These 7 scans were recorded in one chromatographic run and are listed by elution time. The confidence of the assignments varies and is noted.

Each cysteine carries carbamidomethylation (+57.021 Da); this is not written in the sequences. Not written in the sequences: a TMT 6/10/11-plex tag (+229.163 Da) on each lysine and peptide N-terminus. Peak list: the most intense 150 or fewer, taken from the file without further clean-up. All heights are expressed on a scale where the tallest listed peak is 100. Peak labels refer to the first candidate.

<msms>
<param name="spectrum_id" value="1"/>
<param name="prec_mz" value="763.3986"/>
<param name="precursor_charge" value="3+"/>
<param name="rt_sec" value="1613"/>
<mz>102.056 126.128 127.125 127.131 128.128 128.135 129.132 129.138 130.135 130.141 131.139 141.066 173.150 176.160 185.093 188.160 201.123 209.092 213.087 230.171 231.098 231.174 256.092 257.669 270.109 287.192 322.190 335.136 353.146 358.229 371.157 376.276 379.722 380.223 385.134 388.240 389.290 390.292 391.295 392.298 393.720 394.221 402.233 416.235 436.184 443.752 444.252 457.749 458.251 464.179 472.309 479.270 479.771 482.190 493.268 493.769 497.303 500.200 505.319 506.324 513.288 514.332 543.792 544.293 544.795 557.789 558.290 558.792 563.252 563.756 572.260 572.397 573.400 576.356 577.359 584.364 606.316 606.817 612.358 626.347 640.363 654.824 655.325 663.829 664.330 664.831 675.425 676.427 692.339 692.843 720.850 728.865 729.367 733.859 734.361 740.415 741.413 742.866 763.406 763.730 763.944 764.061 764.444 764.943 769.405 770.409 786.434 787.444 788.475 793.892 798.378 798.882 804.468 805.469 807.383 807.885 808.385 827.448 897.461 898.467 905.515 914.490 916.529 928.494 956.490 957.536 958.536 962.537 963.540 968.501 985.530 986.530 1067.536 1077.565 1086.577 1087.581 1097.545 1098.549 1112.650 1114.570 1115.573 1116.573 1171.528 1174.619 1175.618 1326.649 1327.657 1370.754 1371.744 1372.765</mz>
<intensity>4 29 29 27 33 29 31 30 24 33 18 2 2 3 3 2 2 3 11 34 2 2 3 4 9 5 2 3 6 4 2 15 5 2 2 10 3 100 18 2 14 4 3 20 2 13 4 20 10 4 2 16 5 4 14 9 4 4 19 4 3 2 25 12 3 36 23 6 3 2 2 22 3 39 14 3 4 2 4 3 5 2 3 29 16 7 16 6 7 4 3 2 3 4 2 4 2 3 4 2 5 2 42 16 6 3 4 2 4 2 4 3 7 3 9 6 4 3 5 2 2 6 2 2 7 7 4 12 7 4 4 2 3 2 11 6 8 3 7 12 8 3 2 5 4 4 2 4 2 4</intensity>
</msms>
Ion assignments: -
Possible sequences: unidentified

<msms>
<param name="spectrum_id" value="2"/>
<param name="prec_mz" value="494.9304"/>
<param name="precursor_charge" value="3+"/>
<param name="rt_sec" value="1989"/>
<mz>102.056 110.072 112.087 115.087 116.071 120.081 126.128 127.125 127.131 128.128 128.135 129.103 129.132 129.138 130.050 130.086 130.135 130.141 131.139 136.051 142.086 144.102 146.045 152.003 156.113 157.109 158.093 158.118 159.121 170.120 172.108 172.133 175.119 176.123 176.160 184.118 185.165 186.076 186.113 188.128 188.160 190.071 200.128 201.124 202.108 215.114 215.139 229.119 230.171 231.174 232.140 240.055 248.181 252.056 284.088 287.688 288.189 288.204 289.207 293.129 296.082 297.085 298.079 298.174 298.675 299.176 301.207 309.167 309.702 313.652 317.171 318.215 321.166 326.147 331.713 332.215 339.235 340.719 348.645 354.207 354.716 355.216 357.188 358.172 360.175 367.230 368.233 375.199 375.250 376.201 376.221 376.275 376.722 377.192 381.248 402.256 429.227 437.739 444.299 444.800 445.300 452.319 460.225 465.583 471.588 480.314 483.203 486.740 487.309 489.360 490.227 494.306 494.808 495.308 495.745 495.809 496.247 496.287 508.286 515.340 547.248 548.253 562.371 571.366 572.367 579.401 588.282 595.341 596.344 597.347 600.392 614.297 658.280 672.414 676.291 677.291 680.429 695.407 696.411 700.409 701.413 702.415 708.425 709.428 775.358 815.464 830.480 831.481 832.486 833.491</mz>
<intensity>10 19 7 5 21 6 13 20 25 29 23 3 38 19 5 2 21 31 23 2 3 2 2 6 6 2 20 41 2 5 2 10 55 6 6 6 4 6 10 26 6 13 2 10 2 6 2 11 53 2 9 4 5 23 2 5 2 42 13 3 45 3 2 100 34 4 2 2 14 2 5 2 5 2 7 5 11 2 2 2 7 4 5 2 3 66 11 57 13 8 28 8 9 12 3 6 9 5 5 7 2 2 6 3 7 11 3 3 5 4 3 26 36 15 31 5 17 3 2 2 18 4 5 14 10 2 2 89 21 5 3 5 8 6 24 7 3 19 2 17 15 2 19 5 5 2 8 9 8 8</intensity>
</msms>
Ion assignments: 298.174 -> b(3)++, 595.341 -> b(3)+, 367.230 -> b(1)+, 375.199 -> y(3)+, 175.119 -> y(1)+, 230.171 -> cleaved tag, 129.132 -> tag reporter, 298.675 -> b(3)++ isotope, 130.141 -> tag reporter, 128.128 -> tag reporter, 127.131 -> tag reporter, 676.291 -> y(6)+, 128.135 -> tag reporter, 131.139 -> tag reporter, 596.344 -> b(3)+ isotope, 130.135 -> tag reporter, 158.093 -> y(1)-NH3+, 127.125 -> tag reporter, 708.425 -> b(4)+, 129.138 -> tag reporter, 110.072 -> imm H, 547.248 -> y(5)+, 126.128 -> tag reporter, 339.235 -> a(1)+, 368.233 -> b(1)+ isotope, 229.119 -> internal ID, 480.314 -> b(2)+, 201.124 -> internal ID-CO, 102.056 -> imm E, 232.140 -> y(2)+, 376.201 -> y(3)+ isotope, 658.280 -> y(6)-H2O+, 354.716 -> b(4)++, 112.087 -> imm R-NH3, 677.291 -> y(6)+ isotope, 184.118 -> b(1)++, 176.123 -> y(1)+ isotope, 215.114 -> y(2)-NH3+, 709.428 -> b(4)+ isotope, 597.347 -> b(3)+ 2nd isotope, 357.188 -> y(3)-H2O+, 775.358 -> y(7)+, 355.216 -> b(4)++ isotope, 299.176 -> b(3)++ 2nd isotope, 548.253 -> y(5)+ isotope, 490.227 -> y(4)+, 680.429 -> a(4)+, 358.172 -> y(3)-NH3+, 157.109 -> y(1)-H2O+, 231.174 -> cleaved tag isotope, 452.319 -> a(2)+
Possible sequences:
1) HIDLVEGDE[+14.0157]GR | 0.90

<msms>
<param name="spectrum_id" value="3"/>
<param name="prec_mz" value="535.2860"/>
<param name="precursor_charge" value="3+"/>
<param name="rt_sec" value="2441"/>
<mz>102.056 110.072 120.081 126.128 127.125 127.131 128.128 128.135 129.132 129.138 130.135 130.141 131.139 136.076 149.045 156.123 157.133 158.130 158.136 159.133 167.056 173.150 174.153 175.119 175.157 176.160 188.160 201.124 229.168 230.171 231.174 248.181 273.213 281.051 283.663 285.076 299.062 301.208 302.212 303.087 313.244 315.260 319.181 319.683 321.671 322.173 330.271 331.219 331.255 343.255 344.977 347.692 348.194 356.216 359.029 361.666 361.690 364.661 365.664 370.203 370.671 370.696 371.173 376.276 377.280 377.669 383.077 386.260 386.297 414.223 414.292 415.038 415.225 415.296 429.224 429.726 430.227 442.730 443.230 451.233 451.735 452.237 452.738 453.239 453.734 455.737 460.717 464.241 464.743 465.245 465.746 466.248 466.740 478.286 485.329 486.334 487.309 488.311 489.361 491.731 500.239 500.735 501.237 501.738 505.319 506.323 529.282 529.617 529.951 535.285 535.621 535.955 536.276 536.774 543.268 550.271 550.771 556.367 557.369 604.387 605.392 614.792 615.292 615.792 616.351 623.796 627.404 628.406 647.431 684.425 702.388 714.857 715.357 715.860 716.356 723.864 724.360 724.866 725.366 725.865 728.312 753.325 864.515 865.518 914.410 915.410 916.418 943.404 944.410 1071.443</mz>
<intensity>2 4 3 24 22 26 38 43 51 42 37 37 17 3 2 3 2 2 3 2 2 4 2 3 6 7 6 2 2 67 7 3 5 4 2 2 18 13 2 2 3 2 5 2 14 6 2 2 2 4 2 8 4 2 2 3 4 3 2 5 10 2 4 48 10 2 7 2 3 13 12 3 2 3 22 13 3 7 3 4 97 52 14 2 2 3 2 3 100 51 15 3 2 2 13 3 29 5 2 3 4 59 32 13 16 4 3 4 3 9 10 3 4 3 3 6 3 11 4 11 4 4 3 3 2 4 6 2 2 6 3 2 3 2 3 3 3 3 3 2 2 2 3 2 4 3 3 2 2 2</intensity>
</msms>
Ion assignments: 230.171 -> cleaved tag, 129.132 -> tag reporter, 376.276 -> y(1)+, 128.135 -> tag reporter, 129.138 -> tag reporter, 128.128 -> tag reporter, 130.135 -> tag reporter, 130.141 -> tag reporter, 487.309 -> y(2)-H2O+, 127.131 -> tag reporter, 126.128 -> tag reporter, 127.125 -> tag reporter, 131.139 -> tag reporter, 505.319 -> y(2)+, 485.329 -> b(3)+, 301.208 -> b(1)+, 414.292 -> b(2)+, 556.367 -> b(4)+, 604.387 -> y(3)+, 377.280 -> y(1)+ isotope, 535.621 -> precursor+++ isotope, 370.671 -> y(4)-NH3++, 535.285 -> precursor+++, 231.174 -> cleaved tag isotope, 627.404 -> b(5)+, 684.425 -> b(6)+, 273.213 -> a(1)+, 488.311 -> y(2)-H2O+ isotope, 557.369 -> b(4)+ isotope, 605.392 -> y(3)+ isotope, 506.323 -> y(2)+ isotope, 529.617 -> precursor-H2O+++ isotope, 371.173 -> y(4)-NH3++ isotope, 136.076 -> imm Y, 529.282 -> precursor-H2O+++, 415.296 -> b(2)+ isotope, 486.334 -> b(3)+ isotope, 386.297 -> a(2)+, 529.951 -> precursor-H2O+++ 2nd isotope, 535.955 -> precursor+++ 2nd isotope, 628.406 -> b(5)+ isotope, 302.212 -> b(1)+ isotope, 460.717 -> y(5)++, 102.056 -> imm E
Possible sequences:
1) ALAAAGYDVEK with a calcium ion in place of two protons (+37.947 Da) (unlocalised) | 0.90

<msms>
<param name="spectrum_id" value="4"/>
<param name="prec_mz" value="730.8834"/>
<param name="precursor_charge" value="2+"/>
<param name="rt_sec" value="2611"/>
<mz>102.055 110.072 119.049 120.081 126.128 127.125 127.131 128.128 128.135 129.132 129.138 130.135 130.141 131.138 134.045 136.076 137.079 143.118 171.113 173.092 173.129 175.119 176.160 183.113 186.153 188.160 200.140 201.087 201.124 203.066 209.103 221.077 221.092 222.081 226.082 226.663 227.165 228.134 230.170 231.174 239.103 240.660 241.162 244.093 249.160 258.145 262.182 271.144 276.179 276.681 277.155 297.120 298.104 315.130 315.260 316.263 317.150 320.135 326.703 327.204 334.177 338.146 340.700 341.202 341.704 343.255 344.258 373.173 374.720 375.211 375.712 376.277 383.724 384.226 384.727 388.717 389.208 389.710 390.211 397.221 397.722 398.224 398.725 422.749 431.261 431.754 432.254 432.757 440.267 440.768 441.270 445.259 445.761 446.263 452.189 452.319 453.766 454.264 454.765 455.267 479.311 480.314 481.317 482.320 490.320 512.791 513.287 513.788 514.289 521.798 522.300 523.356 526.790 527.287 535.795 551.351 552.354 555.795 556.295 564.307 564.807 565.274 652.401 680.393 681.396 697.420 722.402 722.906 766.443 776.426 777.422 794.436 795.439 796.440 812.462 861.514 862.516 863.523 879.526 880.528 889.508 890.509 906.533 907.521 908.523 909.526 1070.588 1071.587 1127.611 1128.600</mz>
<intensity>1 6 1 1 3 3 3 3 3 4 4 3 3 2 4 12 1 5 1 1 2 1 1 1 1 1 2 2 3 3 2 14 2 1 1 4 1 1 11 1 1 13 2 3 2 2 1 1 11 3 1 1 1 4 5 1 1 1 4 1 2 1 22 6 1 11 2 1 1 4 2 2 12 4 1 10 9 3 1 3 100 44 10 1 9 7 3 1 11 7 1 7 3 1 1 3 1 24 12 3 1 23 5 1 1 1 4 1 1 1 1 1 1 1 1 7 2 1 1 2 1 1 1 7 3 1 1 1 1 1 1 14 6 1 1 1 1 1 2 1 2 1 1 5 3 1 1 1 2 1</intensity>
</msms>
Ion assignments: 397.722 -> b(5)++, 398.224 -> b(5)++ isotope, 454.264 -> b(6)++, 480.314 -> b(2)+, 221.077 -> y(2)+, 794.436 -> b(5)+, 454.765 -> b(6)++ isotope, 136.076 -> imm Y, 343.255 -> b(1)+, 230.170 -> cleaved tag, 398.725 -> b(5)++ 2nd isotope, 388.717 -> b(5)-H2O++, 389.208 -> b(5)-NH3++, 551.351 -> b(3)+, 680.393 -> b(4)+, 445.259 -> b(6)-H2O++, 110.072 -> imm H, 795.439 -> b(5)+ isotope, 907.521 -> b(6)+, 143.118 -> internal GI-CO, 481.317 -> b(2)+ isotope, 315.260 -> a(1)+, 129.138 -> tag reporter, 315.130 -> internal AEN, 129.132 -> tag reporter, 134.045 -> y(1)+, 128.128 -> tag reporter, 127.131 -> tag reporter, 445.761 -> b(6)-H2O++ isotope, 130.141 -> tag reporter, 201.124 -> internal IS, 130.135 -> tag reporter, 128.135 -> tag reporter, 452.319 -> a(2)+, 127.125 -> tag reporter, 389.710 -> b(5)-NH3++ isotope, 203.066 -> y(2)-H2O+, 455.267 -> b(6)++ 2nd isotope, 244.093 -> internal EN, 681.396 -> b(4)+ isotope, 908.523 -> b(6)+ isotope, 126.128 -> tag reporter, 879.526 -> a(6)+, 209.103 -> internal HA, 201.087 -> internal AE, 344.258 -> b(1)+ isotope, 1127.611 -> b(8)+, 221.092 -> internal YG, 564.307 -> b(8)++, 552.354 -> b(3)+ isotope, 258.145 -> internal GIS, 131.138 -> tag reporter, 249.160 -> internal LY-CO, 200.140 -> internal NL-CO, 334.177 -> internal LYG, 889.508 -> b(6)-H2O+, 173.129 -> internal IS-CO, 226.082 -> internal EN-H2O, 564.807 -> b(8)++ isotope, 137.079 -> imm Y isotope, 171.113 -> internal GI, 652.401 -> a(4)+, 231.174 -> cleaved tag isotope, 776.426 -> b(5)-H2O+, 555.795 -> b(8)-NH3++, 535.795 -> b(7)++, 766.443 -> a(5)+, 222.081 -> y(2)+ isotope, 556.295 -> b(8)-NH3++ isotope, 523.356 -> a(3)+, 173.092 -> internal AE-CO, 183.113 -> internal IS-H2O, 890.509 -> b(6)-H2O+ isotope, 452.189 -> internal HAEN, 446.263 -> b(6)-H2O++ 2nd isotope, 527.287 -> b(7)-NH3++, 102.055 -> imm E, 796.440 -> b(5)+ 2nd isotope, 526.790 -> b(7)-H2O++, 316.263 -> a(1)+ isotope, 1070.588 -> b(7)+, 909.526 -> b(6)+ 2nd isotope, 1071.587 -> b(7)+ isotope, 297.120 -> internal AEN-H2O, 320.135 -> internal HAE-H2O, 880.528 -> a(6)+ isotope, 277.155 -> internal LY, 390.211 -> b(5)-NH3++ 2nd isotope, 373.173 -> y(4)-H2O+, 228.134 -> internal NL, 482.320 -> b(2)+ 2nd isotope, 338.146 -> internal HAE
Possible sequences:
1) IHAENLYGISD | 0.99

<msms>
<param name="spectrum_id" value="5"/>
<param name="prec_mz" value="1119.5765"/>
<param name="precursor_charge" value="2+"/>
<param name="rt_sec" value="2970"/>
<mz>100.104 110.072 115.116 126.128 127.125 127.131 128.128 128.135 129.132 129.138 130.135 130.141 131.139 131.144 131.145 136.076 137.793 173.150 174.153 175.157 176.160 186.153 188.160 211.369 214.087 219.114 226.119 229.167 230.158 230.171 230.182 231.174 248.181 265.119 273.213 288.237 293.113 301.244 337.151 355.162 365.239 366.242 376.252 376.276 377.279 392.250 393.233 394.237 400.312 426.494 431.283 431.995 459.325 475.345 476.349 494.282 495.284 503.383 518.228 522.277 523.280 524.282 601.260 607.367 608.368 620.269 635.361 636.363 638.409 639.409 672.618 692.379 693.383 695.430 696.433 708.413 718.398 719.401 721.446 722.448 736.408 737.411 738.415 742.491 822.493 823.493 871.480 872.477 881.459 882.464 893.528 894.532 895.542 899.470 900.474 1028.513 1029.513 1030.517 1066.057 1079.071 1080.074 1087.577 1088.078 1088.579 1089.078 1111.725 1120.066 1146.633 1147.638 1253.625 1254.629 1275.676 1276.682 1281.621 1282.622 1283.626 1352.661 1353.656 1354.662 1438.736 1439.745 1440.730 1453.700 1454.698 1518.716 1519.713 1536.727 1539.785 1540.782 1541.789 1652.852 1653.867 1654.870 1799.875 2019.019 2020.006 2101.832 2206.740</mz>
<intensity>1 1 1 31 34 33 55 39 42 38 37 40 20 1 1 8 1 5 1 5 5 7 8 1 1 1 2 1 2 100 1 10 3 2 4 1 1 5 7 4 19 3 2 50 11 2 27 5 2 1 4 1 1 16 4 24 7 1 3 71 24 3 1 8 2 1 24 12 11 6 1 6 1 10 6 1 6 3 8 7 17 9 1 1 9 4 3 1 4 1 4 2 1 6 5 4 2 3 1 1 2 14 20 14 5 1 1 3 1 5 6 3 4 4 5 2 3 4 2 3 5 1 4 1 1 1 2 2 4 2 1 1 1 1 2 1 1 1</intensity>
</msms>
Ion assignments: 230.171 -> cleaved tag, 522.277 -> b(2)+, 128.128 -> tag reporter, 376.276 -> y(1)+, 129.132 -> tag reporter, 130.141 -> tag reporter, 128.135 -> tag reporter, 129.138 -> tag reporter, 130.135 -> tag reporter, 127.125 -> tag reporter, 127.131 -> tag reporter, 126.128 -> tag reporter, 393.233 -> b(1)+, 494.282 -> a(2)+, 635.361 -> b(3)+, 523.280 -> b(2)+ isotope, 1088.078 -> precursor-CH4SO++ isotope, 131.139 -> tag reporter, 365.239 -> a(1)+, 736.408 -> b(4)+, 475.345 -> y(2)+, 1088.579 -> precursor-CH4SO++ 2nd isotope, 1087.577 -> precursor-CH4SO++, 636.363 -> b(3)+ isotope, 377.279 -> y(1)+ isotope, 638.409 -> y(3)+, 231.174 -> cleaved tag isotope, 737.411 -> b(4)+ isotope, 822.493 -> y(5)-CH4SO+, 607.367 -> a(3)+, 136.076 -> imm Y, 721.446 -> y(4)-CH4SO+, 495.284 -> a(2)+ isotope, 722.448 -> y(4)-CH4SO+ isotope, 639.409 -> y(3)+ isotope, 899.470 -> b(5)+, 1254.629 -> a(9)+ isotope, 718.398 -> b(4)-H2O+, 1253.625 -> a(9)+, 394.237 -> b(1)+ isotope, 1282.622 -> b(9)+ isotope, 1089.078 -> precursor-CH4SO++ 3rd isotope, 900.474 -> b(5)+ isotope, 1439.745 -> y(11)-CH4SO+ isotope, 1028.513 -> b(6)+, 1281.621 -> b(9)+, 1353.656 -> b(10)+ isotope, 1276.682 -> y(10)-CH4SO+ isotope, 893.528 -> y(6)-CH4SO+, 823.493 -> y(5)-CH4SO+ isotope, 476.349 -> y(2)+ isotope, 881.459 -> b(5)-H2O+, 1453.700 -> b(11)+, 524.282 -> b(2)+ 2nd isotope, 366.242 -> a(1)+ isotope, 1275.676 -> y(10)-CH4SO+, 1352.661 -> b(10)+, 1146.633 -> y(9)-CH4SO+, 1438.736 -> y(11)-CH4SO+, 719.401 -> b(4)-H2O+ isotope, 871.480 -> a(5)+, 894.532 -> y(6)-CH4SO+ isotope, 1029.513 -> b(6)+ isotope, 608.368 -> a(3)+ isotope, 265.119 -> internal TY, 1539.785 -> y(12)-CH4SO+, 1283.626 -> b(9)+ 2nd isotope, 1354.662 -> b(10)+ 2nd isotope, 1454.698 -> b(11)+ isotope, 872.477 -> a(5)+ isotope, 738.415 -> b(4)+ 2nd isotope, 708.413 -> a(4)+, 293.113 -> internal YE, 882.464 -> b(5)-H2O+ isotope, 1147.638 -> y(9)-CH4SO+ isotope, 131.144 -> tag reporter, 131.145 -> tag reporter, 895.542 -> y(6)-CH4SO+ 2nd isotope
Possible sequences:
1) YEITYED[-18.0106]GVATM[+15.9949]YVK | 0.85
2) something unlisted | 0.15

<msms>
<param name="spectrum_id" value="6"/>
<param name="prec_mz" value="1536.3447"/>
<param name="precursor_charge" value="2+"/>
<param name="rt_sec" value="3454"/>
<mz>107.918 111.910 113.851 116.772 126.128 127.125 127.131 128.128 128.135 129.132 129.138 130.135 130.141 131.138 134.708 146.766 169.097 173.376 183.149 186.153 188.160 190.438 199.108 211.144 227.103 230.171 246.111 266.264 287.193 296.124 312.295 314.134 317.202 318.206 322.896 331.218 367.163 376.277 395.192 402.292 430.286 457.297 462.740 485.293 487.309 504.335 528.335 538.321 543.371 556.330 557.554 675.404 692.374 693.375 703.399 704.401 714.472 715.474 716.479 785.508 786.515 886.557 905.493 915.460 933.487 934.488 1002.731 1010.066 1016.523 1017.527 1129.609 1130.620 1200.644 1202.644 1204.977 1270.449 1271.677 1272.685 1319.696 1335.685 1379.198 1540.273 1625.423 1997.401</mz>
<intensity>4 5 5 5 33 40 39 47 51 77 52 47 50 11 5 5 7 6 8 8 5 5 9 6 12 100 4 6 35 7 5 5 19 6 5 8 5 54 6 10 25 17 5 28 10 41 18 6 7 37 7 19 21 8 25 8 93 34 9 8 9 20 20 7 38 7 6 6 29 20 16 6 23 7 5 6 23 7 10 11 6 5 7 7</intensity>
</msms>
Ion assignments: 230.171 -> cleaved tag, 714.472 -> y(4)+, 129.132 -> tag reporter, 376.277 -> y(1)+, 129.138 -> tag reporter, 128.135 -> tag reporter, 130.141 -> tag reporter, 130.135 -> tag reporter, 128.128 -> tag reporter, 504.335 -> y(2)+, 127.125 -> tag reporter, 127.131 -> tag reporter, 933.487 -> b(7)+, 556.330 -> b(4)+, 287.193 -> b(1)+, 715.474 -> y(4)+ isotope, 126.128 -> tag reporter, 1016.523 -> b(8)-CH4SO+, 485.293 -> b(3)+, 703.399 -> b(5)+, 1271.677 -> b(11)-CH4SO+, 1200.644 -> b(10)-CH4SO+, 1017.527 -> b(8)-CH4SO+ isotope, 905.493 -> a(7)+, 886.557 -> y(6)+, 675.404 -> a(5)+, 528.335 -> a(4)+, 457.297 -> a(3)+, 1129.609 -> b(9)-CH4SO+, 227.103 -> internal PE, 131.138 -> tag reporter, 1335.685 -> b(11)+, 487.309 -> y(2)-NH3+, 199.108 -> internal PT, 786.515 -> y(5)+ isotope, 716.479 -> y(4)+ 2nd isotope, 785.508 -> y(5)+, 183.149 -> internal PI-CO, 704.401 -> b(5)+ isotope, 934.488 -> b(7)+ isotope, 1272.685 -> b(11)-CH4SO+ isotope, 296.124 -> internal PES-H2O, 169.097 -> internal AP, 1130.620 -> b(9)-CH4SO+ isotope, 538.321 -> b(4)-H2O+, 395.192 -> internal PAPE, 211.144 -> internal PI, 314.134 -> internal PES
Possible sequences:
1) GPTAFTEM[+15.9949]LAAPAPESALAITAPIQK as its M+1 isotope | 0.80
2) something unlisted | 0.20

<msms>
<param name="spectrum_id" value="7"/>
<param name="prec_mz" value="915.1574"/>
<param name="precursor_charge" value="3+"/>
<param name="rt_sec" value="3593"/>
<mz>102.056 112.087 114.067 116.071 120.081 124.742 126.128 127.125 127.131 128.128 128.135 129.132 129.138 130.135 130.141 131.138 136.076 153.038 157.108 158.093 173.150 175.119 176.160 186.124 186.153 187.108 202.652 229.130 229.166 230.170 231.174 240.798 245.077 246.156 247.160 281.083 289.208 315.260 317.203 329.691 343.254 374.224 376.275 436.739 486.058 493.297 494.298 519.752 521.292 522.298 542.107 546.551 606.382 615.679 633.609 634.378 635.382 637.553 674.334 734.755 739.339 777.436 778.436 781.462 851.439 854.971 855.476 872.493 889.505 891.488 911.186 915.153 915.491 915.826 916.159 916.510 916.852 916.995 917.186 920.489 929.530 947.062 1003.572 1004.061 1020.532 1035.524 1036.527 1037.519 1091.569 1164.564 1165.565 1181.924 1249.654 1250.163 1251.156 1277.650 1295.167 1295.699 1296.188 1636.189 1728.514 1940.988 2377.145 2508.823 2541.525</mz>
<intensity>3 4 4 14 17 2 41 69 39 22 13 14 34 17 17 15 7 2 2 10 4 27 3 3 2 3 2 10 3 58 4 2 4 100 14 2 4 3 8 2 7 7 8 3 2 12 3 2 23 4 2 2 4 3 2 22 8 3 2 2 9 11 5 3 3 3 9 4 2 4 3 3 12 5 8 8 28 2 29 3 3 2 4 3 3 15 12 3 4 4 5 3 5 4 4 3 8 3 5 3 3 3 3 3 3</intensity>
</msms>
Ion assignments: 246.156 -> y(2)+, 127.125 -> tag reporter, 230.170 -> cleaved tag, 126.128 -> tag reporter, 127.131 -> tag reporter, 129.138 -> tag reporter, 175.119 -> y(1)+, 521.292 -> b(3)+, 634.378 -> b(4)+, 128.128 -> tag reporter, 120.081 -> imm F, 130.135 -> tag reporter, 130.141 -> tag reporter, 1035.524 -> b(7)+, 131.138 -> tag reporter, 247.160 -> y(2)+ isotope, 129.132 -> tag reporter, 128.135 -> tag reporter, 1036.527 -> b(7)+ isotope, 493.297 -> a(3)+, 777.436 -> b(5)+, 229.130 -> y(2)-NH3+, 158.093 -> y(1)-NH3+, 739.339 -> y(7)+, 635.382 -> b(4)+ isotope, 317.203 -> b(1)+, 374.224 -> b(2)+, 1249.654 -> b(19)++, 1165.565 -> b(8)+ isotope, 778.436 -> b(5)+ isotope, 606.382 -> a(4)+, 522.298 -> b(3)+ isotope, 1250.163 -> b(19)++ isotope, 245.077 -> internal DE, 1164.564 -> b(8)+, 112.087 -> imm R-NH3, 289.208 -> a(1)+, 231.174 -> cleaved tag isotope, 494.298 -> a(3)+ isotope, 915.153 -> precursor+++, 920.489 -> b(6)+, 854.971 -> y(14)++, 102.056 -> imm E, 1277.650 -> b(9)+, 157.108 -> y(1)-H2O+
Possible sequences:
1) SGFIE[+14.0157]E[+14.0157]DELGSILKGFSSDAR | 0.90

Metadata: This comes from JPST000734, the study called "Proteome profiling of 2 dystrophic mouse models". Source species: Mus musculus. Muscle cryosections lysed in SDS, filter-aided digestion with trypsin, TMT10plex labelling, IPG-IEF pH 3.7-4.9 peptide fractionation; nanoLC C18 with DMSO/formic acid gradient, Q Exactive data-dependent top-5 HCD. Proteolytic enzyme: trypsin. The spectra come from Q Exactive, and fragmentation was by HCD.